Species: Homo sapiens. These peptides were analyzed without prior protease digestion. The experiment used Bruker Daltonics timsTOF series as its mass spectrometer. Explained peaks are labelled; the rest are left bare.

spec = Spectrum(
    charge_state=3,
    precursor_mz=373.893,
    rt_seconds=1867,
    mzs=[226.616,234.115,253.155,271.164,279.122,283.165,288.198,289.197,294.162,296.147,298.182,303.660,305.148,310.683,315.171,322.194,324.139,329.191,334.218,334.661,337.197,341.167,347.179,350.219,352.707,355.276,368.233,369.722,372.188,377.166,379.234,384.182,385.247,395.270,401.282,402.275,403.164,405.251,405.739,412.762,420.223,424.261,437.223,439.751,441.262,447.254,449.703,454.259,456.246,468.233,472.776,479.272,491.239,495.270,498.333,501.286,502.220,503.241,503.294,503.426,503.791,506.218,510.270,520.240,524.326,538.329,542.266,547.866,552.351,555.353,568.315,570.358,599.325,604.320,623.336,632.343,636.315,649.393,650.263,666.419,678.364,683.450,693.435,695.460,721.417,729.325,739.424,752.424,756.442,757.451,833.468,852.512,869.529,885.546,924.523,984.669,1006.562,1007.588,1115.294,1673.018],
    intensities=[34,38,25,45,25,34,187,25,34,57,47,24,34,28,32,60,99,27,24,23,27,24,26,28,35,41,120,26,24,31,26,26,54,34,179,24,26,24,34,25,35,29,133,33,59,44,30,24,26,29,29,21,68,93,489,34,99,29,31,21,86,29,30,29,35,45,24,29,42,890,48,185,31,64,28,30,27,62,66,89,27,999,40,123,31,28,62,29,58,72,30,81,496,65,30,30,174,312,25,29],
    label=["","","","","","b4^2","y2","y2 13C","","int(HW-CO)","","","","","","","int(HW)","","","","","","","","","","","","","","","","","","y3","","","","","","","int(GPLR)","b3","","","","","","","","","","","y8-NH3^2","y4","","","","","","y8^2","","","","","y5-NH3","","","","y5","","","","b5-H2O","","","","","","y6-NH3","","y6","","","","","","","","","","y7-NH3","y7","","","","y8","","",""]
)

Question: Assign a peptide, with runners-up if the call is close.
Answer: IHWKGPLRL (confident)

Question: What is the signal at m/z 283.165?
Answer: What appears at m/z 283.165 is b4^2, namely the first 4 residues (IHWK), charge 2+.